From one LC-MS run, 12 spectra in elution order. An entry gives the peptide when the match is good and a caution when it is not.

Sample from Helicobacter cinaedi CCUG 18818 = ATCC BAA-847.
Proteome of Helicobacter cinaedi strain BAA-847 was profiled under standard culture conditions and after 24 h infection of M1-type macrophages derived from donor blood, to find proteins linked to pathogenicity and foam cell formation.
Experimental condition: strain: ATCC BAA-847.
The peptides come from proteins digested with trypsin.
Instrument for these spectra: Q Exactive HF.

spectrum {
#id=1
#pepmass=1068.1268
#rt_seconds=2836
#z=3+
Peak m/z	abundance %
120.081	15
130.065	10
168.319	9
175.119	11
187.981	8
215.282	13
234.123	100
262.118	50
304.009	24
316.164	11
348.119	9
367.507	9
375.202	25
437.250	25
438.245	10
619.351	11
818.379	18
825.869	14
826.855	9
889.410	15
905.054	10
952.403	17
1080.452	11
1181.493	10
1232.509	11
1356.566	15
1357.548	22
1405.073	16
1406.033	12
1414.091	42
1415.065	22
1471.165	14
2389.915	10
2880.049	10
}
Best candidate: NFIN[Deamidated]SYTNSGAEHDHGTGGGGTHAHEDVYR selected as M+1, low, 50%; alternatively NFINSYTN[Deamidated]SGAEHDHGTGGGGTHAHEDVYR selected as M+1, low, 40%
From protein: TonB-dependent receptor (HCBAA847_1016, A0AAI8MMY8)
Neutral mass: 3201.359 Da (M+1 peak)
Ion assignments under the best match: 120.081 = immonium F, 175.119 = y1, 234.123 = a2, 262.118 = b2, 375.202 = b3, 437.250 = y3, 818.379 = y6, 825.869 = y16++, 889.410 = y7, 952.403 = b18++, 1080.452 = y21++, 1356.566 = y26++, 1405.073 = y27-H2O++, 1414.091 = y27++

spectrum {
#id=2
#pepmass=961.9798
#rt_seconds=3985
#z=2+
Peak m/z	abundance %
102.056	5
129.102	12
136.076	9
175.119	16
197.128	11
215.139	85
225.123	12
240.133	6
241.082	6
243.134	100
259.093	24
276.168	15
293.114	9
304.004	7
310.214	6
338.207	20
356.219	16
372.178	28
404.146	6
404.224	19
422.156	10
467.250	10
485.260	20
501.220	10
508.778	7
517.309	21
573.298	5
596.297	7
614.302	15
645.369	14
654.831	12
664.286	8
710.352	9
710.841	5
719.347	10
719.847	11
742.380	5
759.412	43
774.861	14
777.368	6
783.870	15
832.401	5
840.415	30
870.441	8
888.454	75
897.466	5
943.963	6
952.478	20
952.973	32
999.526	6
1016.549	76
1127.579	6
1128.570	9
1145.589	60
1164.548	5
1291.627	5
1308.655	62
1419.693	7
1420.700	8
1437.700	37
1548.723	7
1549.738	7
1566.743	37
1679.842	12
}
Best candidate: EIIEEYEKENQLQTR selected as M+1, very high, 99%
Modifications: none
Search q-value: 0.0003
From protein: ATP-dependent zinc metalloprotease FtsH (ftsH_2, A0AAI8ML69)
Neutral mass: 1921.945 Da (M+1 peak)
Ion assignments: 102.056 = a1, 136.076 = immonium Y, 175.119 = y1, 215.139 = a2, 225.123 = b2-H2O, 241.082 = internal-EE-H2O, 243.134 = b2, 259.093 = internal-EE, 276.168 = y2, 293.114 = internal-EY, 338.207 = b3-H2O, 356.219 = b3, 372.178 = internal-IEE, 404.146 = internal-EEY-H2O, 404.224 = y3, 422.156 = internal-EEY, 467.250 = b4-H2O, 485.260 = b4, 508.778 = y8++, 517.309 = y4, 573.298 = y9++, 596.297 = b5-H2O, 614.302 = b5, 645.369 = y5, 654.831 = y10++, 710.352 = y11-H2O++, 710.841 = y11-NH3++, 719.347 = y11++, 719.847 = y11++ M+1, 742.380 = y6-NH3, 759.412 = y6, 774.861 = y12-H2O++, 777.368 = b6, 783.870 = y12++, 840.415 = y13++, 870.441 = y7-H2O, 888.454 = y7, 952.478 = precursor-H2O++, 952.973 = precursor-NH3++, 999.526 = y8-NH3, 1016.549 = y8, 1127.579 = y9-H2O, 1128.570 = y9-NH3, 1145.589 = y9, 1291.627 = y10-NH3, 1308.655 = y10, 1419.693 = y11-H2O, 1420.700 = y11-H2O M+1, 1437.700 = y11, 1548.723 = y12-H2O, 1549.738 = y12-H2O M+1, 1566.743 = y12

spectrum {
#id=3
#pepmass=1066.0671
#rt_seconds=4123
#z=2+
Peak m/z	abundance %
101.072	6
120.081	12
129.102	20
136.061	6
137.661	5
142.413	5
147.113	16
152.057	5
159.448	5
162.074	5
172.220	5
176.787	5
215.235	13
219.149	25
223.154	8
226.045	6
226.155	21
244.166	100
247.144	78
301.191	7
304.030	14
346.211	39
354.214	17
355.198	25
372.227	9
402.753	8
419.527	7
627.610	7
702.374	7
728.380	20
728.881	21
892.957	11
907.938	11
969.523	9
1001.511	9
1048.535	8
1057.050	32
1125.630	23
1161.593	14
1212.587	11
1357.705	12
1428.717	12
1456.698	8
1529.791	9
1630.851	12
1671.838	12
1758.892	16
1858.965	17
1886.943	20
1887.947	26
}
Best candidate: VFVLTDSQDRPVATTQQPK selected as M+1, very high, 99%
Modifications: none
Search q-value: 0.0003
Neutral mass: 2130.120 Da (M+1 peak)
Ion assignments: 101.072 = immonium Q, 120.081 = immonium F, 129.102 = y1-H2O, 147.113 = y1, 219.149 = a2, 226.155 = y2-H2O, 244.166 = y2, 247.144 = b2, 346.211 = b3, 354.214 = y3-H2O, 355.198 = y3-NH3, 372.227 = y3, 702.374 = y6, 728.380 = y13++, 728.881 = y13++ M+1, 892.957 = y16++, 969.523 = y9, 1057.050 = precursor-NH3++, 1125.630 = y10, 1161.593 = b10, 1357.705 = b12, 1529.791 = b14, 1630.851 = b15, 1671.838 = y15, 1758.892 = b16, 1858.965 = a17, 1886.943 = b17, 1887.947 = b17 M+1

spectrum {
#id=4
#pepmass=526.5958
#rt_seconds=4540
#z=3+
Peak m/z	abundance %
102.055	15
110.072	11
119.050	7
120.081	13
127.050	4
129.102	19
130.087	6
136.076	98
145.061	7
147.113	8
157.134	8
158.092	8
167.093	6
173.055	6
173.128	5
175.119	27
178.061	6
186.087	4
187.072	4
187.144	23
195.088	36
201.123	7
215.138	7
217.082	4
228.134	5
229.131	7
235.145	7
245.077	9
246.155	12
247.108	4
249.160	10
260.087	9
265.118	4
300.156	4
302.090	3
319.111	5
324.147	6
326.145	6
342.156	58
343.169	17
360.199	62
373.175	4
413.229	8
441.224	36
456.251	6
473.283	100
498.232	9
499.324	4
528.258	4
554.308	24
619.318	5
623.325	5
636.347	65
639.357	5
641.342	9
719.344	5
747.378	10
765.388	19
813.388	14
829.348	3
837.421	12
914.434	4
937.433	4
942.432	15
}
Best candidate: GHFVLSGDEYLNAR, very high, 99%
Modifications: none
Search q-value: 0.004
From protein: 3-phosphoshikimate 1-carboxyvinyltransferase (aroA, A0AAI8MMA3)
Neutral mass: 1576.766 Da
Ion assignments: 102.055 = immonium E, 110.072 = immonium H, 120.081 = immonium F, 127.050 = internal-SG-H2O, 136.076 = immonium Y, 145.061 = internal-SG, 158.092 = y1-NH3, 167.093 = a2, 173.055 = internal-GD, 173.128 = internal-LS-CO, 175.119 = y1, 186.087 = internal-NA, 195.088 = b2, 201.123 = internal-LS, 217.082 = internal-DE-CO, 228.134 = internal-LN, 229.131 = y2-NH3, 245.077 = internal-DE, 246.155 = y2, 260.087 = internal-SGD, 324.147 = b3-H2O, 342.156 = b3, 343.169 = y3-NH3, 360.199 = y3, 373.175 = internal-LSGD, 413.229 = a4, 441.224 = b4, 473.283 = y4, 554.308 = b5, 619.318 = y5-NH3, 623.325 = b6-H2O, 636.347 = y5, 641.342 = b6, 747.378 = y6-H2O, 765.388 = y6, 813.388 = b8, 914.434 = a9, 937.433 = y8, 942.432 = b9

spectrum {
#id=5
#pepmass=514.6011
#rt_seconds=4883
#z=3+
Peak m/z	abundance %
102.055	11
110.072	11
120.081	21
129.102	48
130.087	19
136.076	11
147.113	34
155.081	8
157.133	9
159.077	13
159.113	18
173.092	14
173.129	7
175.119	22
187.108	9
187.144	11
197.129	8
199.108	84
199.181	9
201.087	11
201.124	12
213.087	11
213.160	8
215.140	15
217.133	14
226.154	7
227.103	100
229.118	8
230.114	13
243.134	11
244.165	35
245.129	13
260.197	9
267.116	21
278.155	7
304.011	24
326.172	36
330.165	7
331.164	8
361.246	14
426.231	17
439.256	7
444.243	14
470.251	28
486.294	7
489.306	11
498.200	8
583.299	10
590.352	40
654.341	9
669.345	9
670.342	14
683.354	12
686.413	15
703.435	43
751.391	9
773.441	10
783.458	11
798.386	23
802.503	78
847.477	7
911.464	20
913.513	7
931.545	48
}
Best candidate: EALESVLDNVGHTR selected as M+2, low, 60%
Neutral mass: 1540.781 Da (M+2 peak)
Ion assignments: 102.055 = a1, 110.072 = immonium H, 173.092 = a2, 175.119 = y1, 201.087 = b2, 470.251 = y4, 670.342 = y12++, 683.354 = y6, 798.386 = y7, 911.464 = y8

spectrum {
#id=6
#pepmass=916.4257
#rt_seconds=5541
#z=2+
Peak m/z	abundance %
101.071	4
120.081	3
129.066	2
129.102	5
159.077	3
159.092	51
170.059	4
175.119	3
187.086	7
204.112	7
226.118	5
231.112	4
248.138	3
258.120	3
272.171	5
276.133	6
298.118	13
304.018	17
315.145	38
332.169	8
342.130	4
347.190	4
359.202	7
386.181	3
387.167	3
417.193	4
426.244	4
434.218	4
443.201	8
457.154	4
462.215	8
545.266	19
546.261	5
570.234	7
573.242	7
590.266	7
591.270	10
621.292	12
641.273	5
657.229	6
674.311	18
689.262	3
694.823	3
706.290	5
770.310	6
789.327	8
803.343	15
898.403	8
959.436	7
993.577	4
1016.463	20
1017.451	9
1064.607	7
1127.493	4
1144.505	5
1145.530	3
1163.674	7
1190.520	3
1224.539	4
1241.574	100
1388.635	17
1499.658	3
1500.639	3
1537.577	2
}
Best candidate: GAWQFPQGGIDEGESPR selected as M+1, very high, 99%
Modifications: none
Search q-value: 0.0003
From protein: Bis(5'-nucleosyl)-tetraphosphatase (HCBAA847_0284, A0AAI8MLI3)
Neutral mass: 1830.837 Da (M+1 peak)
Ion assignments: 101.071 = a2, 120.081 = immonium F, 129.066 = b2, 159.092 = immonium W, 175.119 = y1, 226.118 = internal-PQ, 248.138 = internal-QF-CO, 272.171 = y2, 276.133 = internal-QF, 315.145 = b3, 359.202 = y3, 386.181 = internal-AWQ, 443.201 = b4, 462.215 = internal-WQF, 545.266 = y5, 573.242 = b5-NH3, 590.266 = b5, 591.270 = b5 M+1, 621.292 = y12++, 674.311 = y6, 694.823 = y13++, 789.327 = y7, 959.436 = y9, 1016.463 = y10, 1127.493 = y11-NH3, 1144.505 = y11, 1224.539 = y12-NH3, 1241.574 = y12, 1388.635 = y13, 1499.658 = y14-NH3

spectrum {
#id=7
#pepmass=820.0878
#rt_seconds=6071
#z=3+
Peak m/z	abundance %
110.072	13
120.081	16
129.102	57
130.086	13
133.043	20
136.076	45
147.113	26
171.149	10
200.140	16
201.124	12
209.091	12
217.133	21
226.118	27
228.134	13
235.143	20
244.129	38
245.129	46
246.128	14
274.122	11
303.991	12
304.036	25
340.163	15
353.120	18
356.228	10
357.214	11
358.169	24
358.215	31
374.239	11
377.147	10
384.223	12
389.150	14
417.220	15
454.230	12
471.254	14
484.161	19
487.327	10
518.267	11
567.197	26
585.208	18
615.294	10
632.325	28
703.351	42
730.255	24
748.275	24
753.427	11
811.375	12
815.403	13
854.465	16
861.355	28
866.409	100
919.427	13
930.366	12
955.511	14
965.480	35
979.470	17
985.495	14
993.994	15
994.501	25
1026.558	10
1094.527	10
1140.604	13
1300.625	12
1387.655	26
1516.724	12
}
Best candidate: DKNLPFLLESC[Carbamidomethyl]NATTHELNLK selected as M+1, very high, 99%
Modifications: carbamidomethylation on C11
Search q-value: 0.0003
From protein: RNB-like protein (HCBAA847_0415, A0AAI8QG74)
Neutral mass: 2457.242 Da (M+1 peak)
Ion assignments: 110.072 = immonium H, 120.081 = immonium F, 129.102 = y1-H2O, 130.086 = y1-NH3, 133.043 = immonium C(cam), 147.113 = y1, 226.118 = b2-H2O, 244.129 = b2, 340.163 = b3-H2O, 356.228 = y3-H2O, 357.214 = y3-NH3, 358.169 = b3, 358.215 = internal-LPF, 374.239 = y3, 454.230 = b4-NH3, 471.254 = b4, 487.327 = y4, 753.427 = y6, 815.403 = y14++, 854.465 = y7, 955.511 = y8, 985.495 = y17-NH3++, 993.994 = y17++, 994.501 = y17++ M+1, 1026.558 = y9, 1140.604 = y10, 1300.625 = y11, 1387.655 = y12, 1516.724 = y13

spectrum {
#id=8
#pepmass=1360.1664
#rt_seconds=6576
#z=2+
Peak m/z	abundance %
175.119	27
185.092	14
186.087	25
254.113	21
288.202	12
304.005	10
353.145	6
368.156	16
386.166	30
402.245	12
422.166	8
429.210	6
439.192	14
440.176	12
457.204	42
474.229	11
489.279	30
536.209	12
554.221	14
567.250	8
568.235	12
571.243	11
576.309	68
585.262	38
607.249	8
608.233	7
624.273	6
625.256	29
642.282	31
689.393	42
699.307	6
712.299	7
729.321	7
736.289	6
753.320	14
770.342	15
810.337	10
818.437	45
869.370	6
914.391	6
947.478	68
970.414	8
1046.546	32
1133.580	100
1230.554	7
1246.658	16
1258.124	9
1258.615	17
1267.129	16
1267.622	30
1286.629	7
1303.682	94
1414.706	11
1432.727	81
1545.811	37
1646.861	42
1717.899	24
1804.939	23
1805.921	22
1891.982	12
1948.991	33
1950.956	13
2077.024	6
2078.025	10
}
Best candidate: ANPSSNAQGSSATIEGLSVEELSSNIR selected as M+1, very high, 99%
Modifications: none
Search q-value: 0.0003
From protein: Serine protease Do (htrA, A0AAI8QHA8)
Neutral mass: 2718.318 Da (M+1 peak)
Ion assignments: 175.119 = y1, 185.092 = internal-PS, 186.087 = b2, 288.202 = y2, 353.145 = b4-NH3, 386.166 = internal-NPSS, 402.245 = y3, 429.210 = a5, 439.192 = b5-H2O, 440.176 = b5-NH3, 457.204 = b5, 489.279 = y4, 554.221 = b6-NH3, 571.243 = b6, 576.309 = y5, 585.262 = internal-PSSNAQ, 624.273 = b7-H2O, 625.256 = b7-NH3, 642.282 = b7, 689.393 = y6, 753.320 = b8-NH3, 770.342 = b8, 810.337 = b9-NH3, 818.437 = y7, 914.391 = b10, 947.478 = y8, 1046.546 = y9, 1133.580 = y10, 1246.658 = y11, 1258.124 = y25-H2O++, 1258.615 = y25-NH3++, 1267.129 = y25++, 1267.622 = y25++ M+1, 1303.682 = y12, 1414.706 = y13-H2O, 1432.727 = y13, 1545.811 = y14, 1646.861 = y15, 1717.899 = y16, 1804.939 = y17, 1948.991 = y19, 2077.024 = y20, 2078.025 = y20 M+1

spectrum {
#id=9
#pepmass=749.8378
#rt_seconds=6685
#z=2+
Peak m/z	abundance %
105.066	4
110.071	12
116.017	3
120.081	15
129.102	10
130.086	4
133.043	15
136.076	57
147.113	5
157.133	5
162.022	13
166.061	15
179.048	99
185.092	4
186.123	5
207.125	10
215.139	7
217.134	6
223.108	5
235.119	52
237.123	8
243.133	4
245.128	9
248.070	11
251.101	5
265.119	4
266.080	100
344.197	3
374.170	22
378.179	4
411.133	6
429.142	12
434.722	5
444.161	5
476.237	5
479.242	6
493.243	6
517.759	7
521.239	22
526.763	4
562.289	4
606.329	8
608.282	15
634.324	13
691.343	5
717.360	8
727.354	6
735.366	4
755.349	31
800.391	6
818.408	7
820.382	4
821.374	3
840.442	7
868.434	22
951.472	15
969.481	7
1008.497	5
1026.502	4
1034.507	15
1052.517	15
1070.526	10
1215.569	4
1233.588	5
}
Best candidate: PHPFEFLTTYSC[Carbamidomethyl], very high, 99%
Modifications: carbamidomethylation on C12
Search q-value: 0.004
From protein: Glutamine synthetase (glnA, A0ABN0BC61)
Neutral mass: 1497.661 Da
Ion assignments: 110.071 = immonium H, 120.081 = immonium F, 133.043 = immonium C(cam), 136.076 = immonium Y, 179.048 = y1, 207.125 = a2, 215.139 = internal-LT, 217.134 = internal-PF-CO, 223.108 = internal-YS-CO, 235.119 = b2, 237.123 = internal-TY-CO, 245.128 = internal-PF, 248.070 = y2-H2O, 251.101 = internal-YS, 265.119 = internal-TY, 266.080 = y2, 374.170 = internal-PFE, 378.179 = b6++, 411.133 = y3-H2O, 429.142 = y3, 434.722 = b7++, 476.237 = b8-H2O++, 479.242 = b4, 521.239 = internal-PFEF, 526.763 = b9-H2O++, 608.282 = b5, 634.324 = internal-PFEFL, 727.354 = a6, 735.366 = internal-PFEFLT, 755.349 = b6, 840.442 = a7, 868.434 = b7, 951.472 = b8-H2O, 969.481 = b8, 1052.517 = b9-H2O, 1070.526 = b9, 1233.588 = b10

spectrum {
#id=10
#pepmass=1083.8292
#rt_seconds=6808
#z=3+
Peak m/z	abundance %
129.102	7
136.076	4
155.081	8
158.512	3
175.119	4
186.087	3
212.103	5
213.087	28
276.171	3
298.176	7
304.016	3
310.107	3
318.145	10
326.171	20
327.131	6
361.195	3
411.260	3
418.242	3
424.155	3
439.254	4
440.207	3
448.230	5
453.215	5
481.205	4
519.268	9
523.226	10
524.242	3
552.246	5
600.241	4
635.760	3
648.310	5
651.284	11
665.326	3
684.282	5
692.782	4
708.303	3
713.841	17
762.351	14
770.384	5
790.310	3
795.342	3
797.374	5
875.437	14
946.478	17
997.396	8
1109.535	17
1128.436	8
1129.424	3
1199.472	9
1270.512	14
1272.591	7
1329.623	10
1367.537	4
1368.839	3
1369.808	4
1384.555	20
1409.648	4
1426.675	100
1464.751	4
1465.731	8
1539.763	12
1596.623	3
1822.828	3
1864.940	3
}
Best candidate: GHDNVQGSSDMAANPDILPGYYALNEASWR selected as M+1, very high, 99%
Modifications: none
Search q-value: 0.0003
Neutral mass: 3248.466 Da (M+1 peak)
Ion assignments: 136.076 = immonium Y, 155.081 = internal-PG, 175.119 = y1, 186.087 = internal-QG, 212.103 = internal-NP, 213.087 = internal-PD, 318.145 = internal-PGY, 326.171 = internal-PDI, 327.131 = internal-YY, 361.195 = y2, 424.155 = b4, 439.254 = internal-PDIL, 448.230 = y3, 481.205 = internal-PGYY, 519.268 = y4, 523.226 = b5, 552.246 = internal-PGYYA, 600.241 = b12++, 635.760 = b13++, 648.310 = y5, 651.284 = b6, 665.326 = internal-PGYYAL, 692.782 = b14++, 708.303 = b7, 713.841 = y12++, 762.351 = y6, 770.384 = y13++, 790.310 = b16-NH3++, 795.342 = b8, 875.437 = y7, 946.478 = y8, 997.396 = b10, 1109.535 = y9, 1128.436 = b11, 1199.472 = b12, 1270.512 = b13, 1272.591 = y10, 1329.623 = y11, 1367.537 = b14-NH3, 1384.555 = b14, 1409.648 = y12-NH3, 1426.675 = y12, 1539.763 = y13, 1596.623 = b16, 1864.940 = y16

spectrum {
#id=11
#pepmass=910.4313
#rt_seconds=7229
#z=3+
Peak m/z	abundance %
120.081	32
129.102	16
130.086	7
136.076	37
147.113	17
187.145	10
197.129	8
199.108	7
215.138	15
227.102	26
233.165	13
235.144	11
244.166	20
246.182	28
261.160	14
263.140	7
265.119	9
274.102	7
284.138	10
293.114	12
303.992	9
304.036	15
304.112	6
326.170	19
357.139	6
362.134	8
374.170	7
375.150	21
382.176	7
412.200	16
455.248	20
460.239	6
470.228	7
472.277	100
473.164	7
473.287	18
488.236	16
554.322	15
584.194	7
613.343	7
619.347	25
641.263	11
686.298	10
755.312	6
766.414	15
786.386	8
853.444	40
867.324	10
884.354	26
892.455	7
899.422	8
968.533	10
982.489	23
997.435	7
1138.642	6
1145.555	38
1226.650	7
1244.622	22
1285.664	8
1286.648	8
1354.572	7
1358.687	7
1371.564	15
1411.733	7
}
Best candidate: ITSDAPWQNDNEIVYESFFPEVK selected as M+1, very high, 99%
Modifications: none
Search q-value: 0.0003
From protein: Uncharacterized protein (HCBAA847_1833, A0AAI8MNV2)
Neutral mass: 2728.272 Da (M+1 peak)
Ion assignments: 120.081 = immonium F, 129.102 = y1-H2O, 130.086 = y1-NH3, 136.076 = immonium Y, 147.113 = y1, 187.145 = a2, 197.129 = b2-H2O, 199.108 = internal-PE-CO, 215.138 = b2, 227.102 = internal-PE, 235.144 = internal-VY-CO, 246.182 = y2, 263.140 = internal-VY, 265.119 = internal-YE-CO, 274.102 = internal-SDA, 284.138 = internal-PW, 293.114 = internal-YE, 304.112 = internal-TSD, 326.170 = internal-PEV, 374.170 = internal-FPE, 375.150 = internal-TSDA, 382.176 = internal-SFF, 412.200 = internal-PWQ, 455.248 = y4-NH3, 460.239 = a5, 470.228 = b5-H2O, 472.277 = y4, 473.164 = internal-NDNE, 488.236 = b5, 619.347 = y5, 755.312 = internal-PWQNDN, 766.414 = y6, 853.444 = y7, 899.422 = b8, 982.489 = y8, 1145.555 = y9, 1244.622 = y10

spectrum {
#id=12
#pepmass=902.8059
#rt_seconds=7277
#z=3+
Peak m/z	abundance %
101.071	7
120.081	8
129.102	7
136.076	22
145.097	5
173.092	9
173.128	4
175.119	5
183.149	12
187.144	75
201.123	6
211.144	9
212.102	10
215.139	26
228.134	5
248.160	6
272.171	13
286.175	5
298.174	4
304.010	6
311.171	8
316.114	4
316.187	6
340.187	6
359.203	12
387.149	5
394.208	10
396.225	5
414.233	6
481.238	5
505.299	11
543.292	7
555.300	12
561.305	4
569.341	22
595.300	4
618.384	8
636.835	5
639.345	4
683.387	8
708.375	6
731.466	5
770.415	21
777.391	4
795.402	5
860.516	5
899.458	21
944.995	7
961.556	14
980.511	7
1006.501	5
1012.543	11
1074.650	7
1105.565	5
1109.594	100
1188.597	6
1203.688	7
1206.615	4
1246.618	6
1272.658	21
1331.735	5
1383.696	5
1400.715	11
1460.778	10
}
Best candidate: TALGAFFSPNVTVQYPLESNPLSPR selected as M+1, very high, 99%
Modifications: none
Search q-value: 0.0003
From protein: NADH-quinone oxidoreductase subunit I (nuoI, A0AAI8MM93)
Neutral mass: 2705.396 Da (M+1 peak)
Ion assignments: 101.071 = immonium Q, 120.081 = immonium F, 136.076 = immonium Y, 145.097 = a2, 173.092 = b2, 173.128 = internal-VT-CO, 175.119 = y1, 183.149 = internal-PL-CO, 201.123 = internal-VT, 211.144 = internal-PL, 212.102 = internal-PN, 228.134 = y4-NH3++, 272.171 = y2, 286.175 = b3, 298.174 = internal-PLS, 311.171 = internal-PNV, 340.187 = internal-PLE, 359.203 = y3, 396.225 = b5-H2O, 414.233 = b5, 543.292 = b6-H2O, 555.300 = y10++, 561.305 = b6, 569.341 = y5, 636.835 = y11++, 639.345 = internal-PNVTVQ, 683.387 = y6, 708.375 = b7, 770.415 = y7, 777.391 = b8-H2O, 795.402 = b8, 899.458 = y8, 1006.501 = b10, 1012.543 = y9, 1105.565 = b11, 1109.594 = y10, 1188.597 = b12-H2O, 1206.615 = b12, 1272.658 = y11, 1383.696 = y12-NH3, 1400.715 = y12